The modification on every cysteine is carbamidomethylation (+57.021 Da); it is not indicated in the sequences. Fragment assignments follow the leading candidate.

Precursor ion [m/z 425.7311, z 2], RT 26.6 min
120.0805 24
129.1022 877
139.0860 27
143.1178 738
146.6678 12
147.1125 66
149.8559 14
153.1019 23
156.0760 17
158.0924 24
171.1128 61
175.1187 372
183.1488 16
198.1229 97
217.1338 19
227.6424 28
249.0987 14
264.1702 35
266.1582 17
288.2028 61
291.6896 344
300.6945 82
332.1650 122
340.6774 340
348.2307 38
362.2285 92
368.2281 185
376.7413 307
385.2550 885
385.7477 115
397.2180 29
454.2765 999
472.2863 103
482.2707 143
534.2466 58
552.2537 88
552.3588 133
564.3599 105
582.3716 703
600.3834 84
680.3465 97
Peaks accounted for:
| m/z | ion |
|---|---|
| 143.1178 | a2 |
| 153.1019 | b2-H2O |
| 158.0924 | y1-NH3 |
| 171.1128 | b2 |
| 175.1187 | y1 |
| 227.6424 | y4-H3PO4²⁺ |
| 288.2028 | y2 |
| 291.6896 | y5-H3PO4²⁺ |
| 332.1650 | y5-NH3²⁺ |
| 340.6774 | y5²⁺ |
| 348.2307 | y6-H3PO4²⁺ |
| 368.2281 | b4-H3PO4 |
| 376.7413 | parent-H3PO4²⁺ |
| 385.2550 | y3 |
| 397.2180 | y6²⁺ |
| 454.2765 | y4-H3PO4 |
| 534.2466 | y4-H2O |
| 552.2537 | y4 |
| 582.3716 | y5-H3PO4 |
| 680.3465 | y5 |
Ranking:
  GIKS[Phospho]PIR (confidence 0.99)
Modifications: phosphorylation on S4
Elemental formula: C34H64N11O12P
Calculated monoisotopic mass: 849.4474 Da
Mass error: +0.3 ppm
Cleavages seen: 6 of 6
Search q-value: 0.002
Organism: Homo sapiens
Precursor neutral mass: 849.448 Da
Order not shown by the fragments: none

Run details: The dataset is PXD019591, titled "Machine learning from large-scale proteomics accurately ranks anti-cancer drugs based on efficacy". The sample analysed here came from Homo sapiens. Recorded for this sample: material: cancer cell line. Digestion of the proteins employed trypsin. The instrument in this experiment was Q Exactive Plus.